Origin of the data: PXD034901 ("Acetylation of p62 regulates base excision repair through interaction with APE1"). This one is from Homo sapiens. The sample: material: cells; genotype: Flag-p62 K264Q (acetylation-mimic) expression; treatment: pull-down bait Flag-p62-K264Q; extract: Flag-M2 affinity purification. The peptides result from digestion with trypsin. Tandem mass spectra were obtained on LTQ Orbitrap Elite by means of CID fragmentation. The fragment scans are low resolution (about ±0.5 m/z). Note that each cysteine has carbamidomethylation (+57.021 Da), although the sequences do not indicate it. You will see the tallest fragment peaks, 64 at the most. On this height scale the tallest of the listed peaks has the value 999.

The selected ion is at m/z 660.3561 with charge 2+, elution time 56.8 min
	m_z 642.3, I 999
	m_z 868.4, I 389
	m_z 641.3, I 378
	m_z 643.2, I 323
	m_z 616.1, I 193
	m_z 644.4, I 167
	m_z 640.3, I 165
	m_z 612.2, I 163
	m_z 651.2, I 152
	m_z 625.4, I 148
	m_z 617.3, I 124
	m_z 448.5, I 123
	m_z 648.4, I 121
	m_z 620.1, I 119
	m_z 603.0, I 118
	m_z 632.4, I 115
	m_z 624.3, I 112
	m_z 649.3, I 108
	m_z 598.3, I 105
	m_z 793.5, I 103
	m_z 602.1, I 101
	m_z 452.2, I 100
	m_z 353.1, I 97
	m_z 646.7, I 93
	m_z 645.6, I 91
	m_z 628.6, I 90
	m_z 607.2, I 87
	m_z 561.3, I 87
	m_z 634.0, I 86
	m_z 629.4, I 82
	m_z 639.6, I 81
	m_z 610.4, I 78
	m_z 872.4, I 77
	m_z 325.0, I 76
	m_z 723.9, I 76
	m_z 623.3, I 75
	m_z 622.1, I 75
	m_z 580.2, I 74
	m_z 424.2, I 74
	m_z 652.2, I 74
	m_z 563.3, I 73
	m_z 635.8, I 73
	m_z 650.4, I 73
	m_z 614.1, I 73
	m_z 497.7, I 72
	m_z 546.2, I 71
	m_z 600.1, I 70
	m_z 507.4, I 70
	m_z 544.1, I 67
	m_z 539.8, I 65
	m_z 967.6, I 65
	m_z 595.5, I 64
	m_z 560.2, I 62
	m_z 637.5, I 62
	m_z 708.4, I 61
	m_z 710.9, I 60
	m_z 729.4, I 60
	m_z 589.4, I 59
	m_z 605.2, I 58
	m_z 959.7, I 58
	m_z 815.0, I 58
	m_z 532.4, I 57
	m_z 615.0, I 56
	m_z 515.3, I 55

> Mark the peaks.
b4 = 353.1, a5 = 424.2, b5 = 452.2, y5 = 561.3, b6 = 612.2, p-18^2 = 651.2, y6 = 708.4, y7 = 868.4, b8 = 872.4, y8 = 967.6

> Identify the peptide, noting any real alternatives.
* (pyro)-QGALVCFLSTIK | 99%

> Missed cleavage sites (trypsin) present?
No missed cleavages.

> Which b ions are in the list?
b4, b5, b6 and b8.

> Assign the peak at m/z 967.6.
m/z 967.6 is due to y8, that is, the last 8 residues (VCFLSTIK), charge 1+.